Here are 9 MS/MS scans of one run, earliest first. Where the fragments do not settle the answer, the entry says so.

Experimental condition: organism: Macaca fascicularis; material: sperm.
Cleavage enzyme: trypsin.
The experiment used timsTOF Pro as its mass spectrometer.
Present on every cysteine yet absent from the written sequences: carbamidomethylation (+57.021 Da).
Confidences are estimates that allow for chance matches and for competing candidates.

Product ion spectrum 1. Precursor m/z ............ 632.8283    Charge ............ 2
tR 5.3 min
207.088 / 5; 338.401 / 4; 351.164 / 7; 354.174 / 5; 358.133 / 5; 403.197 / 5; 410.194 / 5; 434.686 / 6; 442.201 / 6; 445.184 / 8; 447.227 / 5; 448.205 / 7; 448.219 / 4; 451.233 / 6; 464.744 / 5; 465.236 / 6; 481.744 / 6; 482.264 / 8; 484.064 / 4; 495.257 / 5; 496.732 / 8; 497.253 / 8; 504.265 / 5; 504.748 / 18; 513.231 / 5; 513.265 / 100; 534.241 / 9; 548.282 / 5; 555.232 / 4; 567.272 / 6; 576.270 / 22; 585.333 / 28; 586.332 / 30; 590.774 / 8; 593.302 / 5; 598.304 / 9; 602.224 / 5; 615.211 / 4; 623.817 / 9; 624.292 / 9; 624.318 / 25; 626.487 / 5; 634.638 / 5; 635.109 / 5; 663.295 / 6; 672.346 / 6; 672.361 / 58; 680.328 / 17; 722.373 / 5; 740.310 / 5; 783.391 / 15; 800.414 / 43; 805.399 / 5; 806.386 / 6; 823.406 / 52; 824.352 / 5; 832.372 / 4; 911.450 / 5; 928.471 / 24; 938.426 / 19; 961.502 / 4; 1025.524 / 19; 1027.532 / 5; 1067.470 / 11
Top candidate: [Glu->pyro-Glu]-EKPQQSPAIER (confidence 75%)
Ion assignments: internal PQQ (354.174), b4-H2O (447.227), b4-NH3 (448.219), y8 2+ (464.744), b4 (465.236), internal KPQQ (482.264), y9-H2O 2+ (504.265), y9-NH3 2+ (504.748), y9 2+ (513.265), b5-NH3 (576.270), y5 (585.333), b5 (593.302), parent-H2O 2+ (623.817), parent-NH3 2+ (624.318), b6-NH3 (663.295), y6 (672.361), b6 (680.328), y7-NH3 (783.391), y7 (800.414), y8-NH3 (911.450), y8 (928.471), b9 (961.502), y9 (1025.524)

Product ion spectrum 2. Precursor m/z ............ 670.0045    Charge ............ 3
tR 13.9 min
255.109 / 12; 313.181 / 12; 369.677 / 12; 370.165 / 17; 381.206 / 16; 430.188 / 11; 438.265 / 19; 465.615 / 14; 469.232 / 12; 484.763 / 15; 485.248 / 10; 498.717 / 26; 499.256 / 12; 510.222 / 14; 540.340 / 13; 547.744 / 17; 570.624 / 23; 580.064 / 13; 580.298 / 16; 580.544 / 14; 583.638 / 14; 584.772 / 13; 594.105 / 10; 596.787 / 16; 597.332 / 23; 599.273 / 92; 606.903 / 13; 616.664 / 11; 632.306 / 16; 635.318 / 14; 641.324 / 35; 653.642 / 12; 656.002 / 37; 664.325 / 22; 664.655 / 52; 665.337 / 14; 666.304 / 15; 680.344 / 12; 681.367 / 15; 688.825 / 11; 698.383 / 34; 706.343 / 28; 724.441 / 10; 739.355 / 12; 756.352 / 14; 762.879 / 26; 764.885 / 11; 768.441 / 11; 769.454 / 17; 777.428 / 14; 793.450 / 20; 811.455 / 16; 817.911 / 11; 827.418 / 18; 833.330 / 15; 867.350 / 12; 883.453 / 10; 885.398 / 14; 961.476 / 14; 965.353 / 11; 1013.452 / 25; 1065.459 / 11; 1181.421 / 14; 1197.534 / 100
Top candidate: [Carbamyl]-SPKQITIPSQEQEHSQK (confidence 40%) / SPK[Carbamyl]QITIPSQEQEHSQK (confidence 30%)
Same sequence; the site is what is uncertain.
Ion assignments (best match): y6-H2O 2+ (369.677), y6-NH3 2+ (370.165), y8-NH3 2+ (498.717), y4 (499.256), b5-NH3 (580.298), b5 (597.332), y10 2+ (599.273), parent-NH3 3+ (664.325), b6 (698.383), y12 2+ (706.343), y6 (756.352), y13 2+ (762.879), b7-H2O (793.450), b7 (811.455), y14-H2O 2+ (817.911), y7 (885.398), y8 (1013.452), y10 (1197.534)

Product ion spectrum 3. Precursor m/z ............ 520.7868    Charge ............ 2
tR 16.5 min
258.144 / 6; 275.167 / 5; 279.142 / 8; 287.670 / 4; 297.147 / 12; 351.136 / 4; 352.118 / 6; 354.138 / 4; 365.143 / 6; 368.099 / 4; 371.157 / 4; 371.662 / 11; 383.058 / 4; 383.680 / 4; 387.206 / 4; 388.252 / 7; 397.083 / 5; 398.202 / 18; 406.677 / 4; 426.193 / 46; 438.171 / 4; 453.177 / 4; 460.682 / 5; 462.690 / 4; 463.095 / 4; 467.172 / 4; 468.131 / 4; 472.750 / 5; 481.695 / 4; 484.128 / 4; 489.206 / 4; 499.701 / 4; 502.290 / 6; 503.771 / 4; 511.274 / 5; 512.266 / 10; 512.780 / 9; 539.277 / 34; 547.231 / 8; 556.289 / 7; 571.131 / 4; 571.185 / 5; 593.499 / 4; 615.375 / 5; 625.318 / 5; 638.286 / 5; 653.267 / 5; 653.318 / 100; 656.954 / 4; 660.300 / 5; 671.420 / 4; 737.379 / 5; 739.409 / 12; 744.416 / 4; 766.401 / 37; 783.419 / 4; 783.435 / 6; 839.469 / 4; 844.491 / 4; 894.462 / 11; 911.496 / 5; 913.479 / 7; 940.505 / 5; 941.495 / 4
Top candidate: QS[Dehydrated]VEINLQK (confidence 85%)
Theoretical neutral mass: 1039.5662 Da; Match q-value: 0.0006
Ion assignments: y2-NH3 (258.144), y2 (275.167), b3-H2O (279.142), b3 (297.147), y3 (388.252), a4 (398.202), b4 (426.193), y4 (502.290), parent-NH3 2+ (512.266), b5 (539.277), y5 (615.375), b6 (653.318), y6 (744.416), b7 (766.401), b8 (894.462)

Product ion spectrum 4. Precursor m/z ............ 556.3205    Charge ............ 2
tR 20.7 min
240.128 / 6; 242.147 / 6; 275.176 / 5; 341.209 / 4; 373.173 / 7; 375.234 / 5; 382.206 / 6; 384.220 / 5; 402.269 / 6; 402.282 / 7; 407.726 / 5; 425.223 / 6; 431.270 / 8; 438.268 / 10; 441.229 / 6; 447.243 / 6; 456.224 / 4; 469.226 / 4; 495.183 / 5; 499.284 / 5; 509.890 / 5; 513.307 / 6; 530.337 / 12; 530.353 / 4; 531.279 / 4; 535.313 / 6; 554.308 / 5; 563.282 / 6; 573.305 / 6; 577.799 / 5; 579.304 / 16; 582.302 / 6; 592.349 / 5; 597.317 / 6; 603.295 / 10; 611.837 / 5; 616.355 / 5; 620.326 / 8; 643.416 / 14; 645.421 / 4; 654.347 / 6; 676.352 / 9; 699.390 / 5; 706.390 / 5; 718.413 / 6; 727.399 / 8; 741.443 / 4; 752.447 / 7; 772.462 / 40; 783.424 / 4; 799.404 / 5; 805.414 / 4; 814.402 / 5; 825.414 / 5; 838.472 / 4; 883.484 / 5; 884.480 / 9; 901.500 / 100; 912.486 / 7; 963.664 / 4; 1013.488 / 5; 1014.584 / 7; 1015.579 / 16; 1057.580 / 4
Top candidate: PIEELQKVR (confidence 99%)
Theoretical neutral mass: 1110.6397 Da; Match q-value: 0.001
Ion assignments: internal LQ (242.147), y3 (402.282), a4 (441.229), b4 (469.226), y8-NH3 2+ (499.284), y4-NH3 (513.307), y4 (530.337), b5 (582.302), y5 (643.416), y6 (772.462), b7 (838.472), y7-H2O (883.484), y7-NH3 (884.480), y7 (901.500), y8 (1014.584)

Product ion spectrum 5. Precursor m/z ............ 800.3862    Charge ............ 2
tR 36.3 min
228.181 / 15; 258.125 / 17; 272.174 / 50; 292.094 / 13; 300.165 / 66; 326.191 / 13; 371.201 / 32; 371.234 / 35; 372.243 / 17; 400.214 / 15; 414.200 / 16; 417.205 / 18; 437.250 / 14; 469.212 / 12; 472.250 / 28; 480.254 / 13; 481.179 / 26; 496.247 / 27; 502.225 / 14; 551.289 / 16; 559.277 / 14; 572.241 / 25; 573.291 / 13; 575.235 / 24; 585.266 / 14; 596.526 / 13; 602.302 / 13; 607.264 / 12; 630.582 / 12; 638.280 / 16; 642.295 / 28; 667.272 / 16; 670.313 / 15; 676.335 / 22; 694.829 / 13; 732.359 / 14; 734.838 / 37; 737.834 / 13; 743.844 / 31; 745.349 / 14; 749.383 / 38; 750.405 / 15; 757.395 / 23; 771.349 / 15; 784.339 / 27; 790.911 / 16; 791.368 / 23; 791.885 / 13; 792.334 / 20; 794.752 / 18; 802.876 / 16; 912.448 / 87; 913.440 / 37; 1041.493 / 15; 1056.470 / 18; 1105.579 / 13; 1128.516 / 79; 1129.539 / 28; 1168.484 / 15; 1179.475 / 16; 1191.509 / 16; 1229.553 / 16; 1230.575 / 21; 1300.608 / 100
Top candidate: IWATSEYYNTPVR (confidence 99%)
Theoretical neutral mass: 1598.7729 Da; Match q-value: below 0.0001
Ion assignments: a2 (272.174), b2 (300.165), b3 (371.201), y3 (371.234), b4 (472.250), b5 (559.277), y11-NH3 2+ (642.295), b6-H2O (670.313), y6-NH3 (732.359), y12-H2O 2+ (734.838), y12 2+ (743.844), y6 (749.383), parent-H2O 2+ (791.368), parent-NH3 2+ (791.885), y7 (912.448), y8 (1041.493), b9 (1128.516), b10 (1229.553), y11 (1300.608)

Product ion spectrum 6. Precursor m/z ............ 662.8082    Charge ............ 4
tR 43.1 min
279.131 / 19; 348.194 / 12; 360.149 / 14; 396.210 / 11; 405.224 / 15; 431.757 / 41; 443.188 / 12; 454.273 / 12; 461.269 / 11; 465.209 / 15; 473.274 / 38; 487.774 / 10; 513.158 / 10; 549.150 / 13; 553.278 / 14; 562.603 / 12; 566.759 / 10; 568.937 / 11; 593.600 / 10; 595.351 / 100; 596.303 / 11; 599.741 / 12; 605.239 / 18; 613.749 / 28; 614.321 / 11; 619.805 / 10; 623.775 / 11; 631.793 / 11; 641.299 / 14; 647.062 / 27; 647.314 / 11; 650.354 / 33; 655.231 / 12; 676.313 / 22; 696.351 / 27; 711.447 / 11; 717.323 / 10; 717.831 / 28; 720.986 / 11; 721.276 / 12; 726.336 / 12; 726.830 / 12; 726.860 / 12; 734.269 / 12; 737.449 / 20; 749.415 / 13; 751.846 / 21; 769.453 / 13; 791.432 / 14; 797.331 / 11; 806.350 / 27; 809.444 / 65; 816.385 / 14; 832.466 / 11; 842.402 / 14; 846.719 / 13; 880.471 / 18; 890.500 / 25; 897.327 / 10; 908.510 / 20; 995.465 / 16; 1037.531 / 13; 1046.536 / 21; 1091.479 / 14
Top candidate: unidentified

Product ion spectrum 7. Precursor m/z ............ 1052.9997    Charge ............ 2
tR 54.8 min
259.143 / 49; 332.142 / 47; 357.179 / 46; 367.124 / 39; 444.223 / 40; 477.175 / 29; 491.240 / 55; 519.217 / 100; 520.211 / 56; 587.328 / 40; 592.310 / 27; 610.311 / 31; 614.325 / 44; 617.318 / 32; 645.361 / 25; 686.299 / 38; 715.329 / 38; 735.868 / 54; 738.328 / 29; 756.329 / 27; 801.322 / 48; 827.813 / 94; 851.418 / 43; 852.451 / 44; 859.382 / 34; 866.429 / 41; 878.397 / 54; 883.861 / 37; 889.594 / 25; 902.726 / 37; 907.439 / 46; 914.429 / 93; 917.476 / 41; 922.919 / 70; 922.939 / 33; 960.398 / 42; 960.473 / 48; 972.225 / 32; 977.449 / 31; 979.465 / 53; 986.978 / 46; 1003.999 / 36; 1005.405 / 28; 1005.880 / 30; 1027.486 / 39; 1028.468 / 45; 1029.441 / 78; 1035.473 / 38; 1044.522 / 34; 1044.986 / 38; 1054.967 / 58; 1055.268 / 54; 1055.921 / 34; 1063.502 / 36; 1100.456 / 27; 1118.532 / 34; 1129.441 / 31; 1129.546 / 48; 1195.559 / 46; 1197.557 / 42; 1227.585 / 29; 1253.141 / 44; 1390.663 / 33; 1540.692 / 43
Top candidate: TGTQMPVYVTGITNHQNPF (confidence 75%)
Ion assignments: b5 (519.217), b7 (715.329), y6 (756.329), b8 (878.397), y16-H2O 2+ (914.429), b9 (977.449), y9 (1027.486), y11 (1227.585), y12 (1390.663)

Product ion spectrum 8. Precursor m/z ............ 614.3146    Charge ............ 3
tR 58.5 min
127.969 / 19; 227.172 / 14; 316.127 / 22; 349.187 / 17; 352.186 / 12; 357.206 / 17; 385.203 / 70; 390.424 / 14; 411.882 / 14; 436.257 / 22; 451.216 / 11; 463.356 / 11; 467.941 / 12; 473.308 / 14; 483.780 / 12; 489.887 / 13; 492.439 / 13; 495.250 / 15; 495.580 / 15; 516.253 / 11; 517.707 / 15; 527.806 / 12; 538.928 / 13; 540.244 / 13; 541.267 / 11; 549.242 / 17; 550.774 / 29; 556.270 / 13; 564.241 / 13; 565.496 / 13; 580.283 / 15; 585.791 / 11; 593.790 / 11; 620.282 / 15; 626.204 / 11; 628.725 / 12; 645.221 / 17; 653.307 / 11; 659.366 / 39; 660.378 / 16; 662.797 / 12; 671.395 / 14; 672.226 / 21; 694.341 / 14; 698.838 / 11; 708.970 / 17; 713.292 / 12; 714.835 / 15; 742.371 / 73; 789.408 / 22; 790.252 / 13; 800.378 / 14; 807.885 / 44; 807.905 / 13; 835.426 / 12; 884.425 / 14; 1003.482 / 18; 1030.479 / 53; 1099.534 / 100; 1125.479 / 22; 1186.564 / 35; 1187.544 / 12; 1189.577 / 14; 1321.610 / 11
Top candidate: ILMPSLSPT[Dehydrated]MEEGNIVK (confidence 20%) / ILMPSLSPTME[Dehydrated]EGNIVK (confidence 15%)
Same sequence; the site is what is uncertain.
Ion assignments (best match): b2 (227.172), internal MPS (316.127), internal PSLS (385.203), y8-H2O 2+ (451.216), y4 (473.308), y14 3+ (495.250), y14 3+ M+1 (495.580), y15 3+ (538.928), y10-H2O 2+ (541.267), y11 2+ (593.790), y6 (659.366), y14 2+ (742.371), y15 2+ (807.905), y10 (1099.534), y11 (1186.564)

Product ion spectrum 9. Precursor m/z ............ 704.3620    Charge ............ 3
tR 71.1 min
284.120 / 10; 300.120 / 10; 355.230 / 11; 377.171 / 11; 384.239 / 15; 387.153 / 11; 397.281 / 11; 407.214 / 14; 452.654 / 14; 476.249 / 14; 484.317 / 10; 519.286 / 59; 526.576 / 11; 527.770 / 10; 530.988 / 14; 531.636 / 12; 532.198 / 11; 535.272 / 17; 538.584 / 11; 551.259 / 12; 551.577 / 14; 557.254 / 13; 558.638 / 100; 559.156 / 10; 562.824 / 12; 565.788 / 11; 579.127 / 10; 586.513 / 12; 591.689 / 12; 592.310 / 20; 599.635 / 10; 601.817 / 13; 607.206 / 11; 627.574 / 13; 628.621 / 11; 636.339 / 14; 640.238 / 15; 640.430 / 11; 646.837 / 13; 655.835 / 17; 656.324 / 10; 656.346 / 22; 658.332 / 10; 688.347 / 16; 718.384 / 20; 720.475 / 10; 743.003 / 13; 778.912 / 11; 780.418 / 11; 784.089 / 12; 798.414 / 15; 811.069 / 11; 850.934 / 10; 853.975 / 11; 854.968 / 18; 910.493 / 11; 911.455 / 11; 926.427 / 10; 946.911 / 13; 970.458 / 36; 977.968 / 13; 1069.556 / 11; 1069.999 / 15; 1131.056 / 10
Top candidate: STSEGLILQLVGDAAHPQFK (confidence 90%)
Theoretical neutral mass: 2110.1059 Da; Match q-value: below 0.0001
Ion assignments: internal ILQ (355.230), b4-H2O (387.153), internal GLIL (397.281), y4 (519.286), y10 2+ (535.272), b6-H2O (557.254), y12-H2O 2+ (646.837), y12 2+ (655.835), y5 (656.346), b7 (688.347), y7 (798.414), y16 2+ (853.975), y9 (970.458), y10 (1069.556)